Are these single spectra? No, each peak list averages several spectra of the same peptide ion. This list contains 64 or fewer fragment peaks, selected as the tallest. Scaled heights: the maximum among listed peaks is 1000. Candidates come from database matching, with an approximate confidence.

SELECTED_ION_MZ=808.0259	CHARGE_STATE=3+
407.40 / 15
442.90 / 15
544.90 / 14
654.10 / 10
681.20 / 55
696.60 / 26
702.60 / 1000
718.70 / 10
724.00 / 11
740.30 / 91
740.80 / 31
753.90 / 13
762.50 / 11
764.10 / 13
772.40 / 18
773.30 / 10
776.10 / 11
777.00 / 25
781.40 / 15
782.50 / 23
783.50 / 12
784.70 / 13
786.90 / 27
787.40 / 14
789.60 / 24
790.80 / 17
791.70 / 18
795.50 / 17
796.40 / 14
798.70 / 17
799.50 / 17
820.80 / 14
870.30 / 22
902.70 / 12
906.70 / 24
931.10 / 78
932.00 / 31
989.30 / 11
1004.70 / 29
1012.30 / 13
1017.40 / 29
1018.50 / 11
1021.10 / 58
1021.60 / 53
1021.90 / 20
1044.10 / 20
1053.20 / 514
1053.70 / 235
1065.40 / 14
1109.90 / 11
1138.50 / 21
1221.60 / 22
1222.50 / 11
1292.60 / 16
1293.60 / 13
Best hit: FGLPM[+15.9949]GYGGPHAGFFAC[+57.0215]SEEFK (99%)
Cleavages seen: 8 of 21; Taxon: Schizosaccharomyces pombe; Order not shown by the fragments: F1-G2, G6-Y7, G8-A12, G13-F14, A16-K22
Peaks accounted for: 702.60 [y19³⁺]; 740.30 [y20³⁺]; 777.00 [b15²⁺]; 782.50 [b7]; 783.50 [b7 M+1]; 870.30 [y7]; 931.10 [y17²⁺]; 1004.70 [y18²⁺]; 1017.40 [y8]; 1018.50 [y8 M+1]; 1053.20 [y19²⁺]; 1221.60 [y10]; 1222.50 [y10 M+1]

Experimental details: The sample was sourced from Schizosaccharomyces pombe. Fragmentation was carried out by CID. Low-resolution MS/MS; allow 0.5 m/z on fragment masses.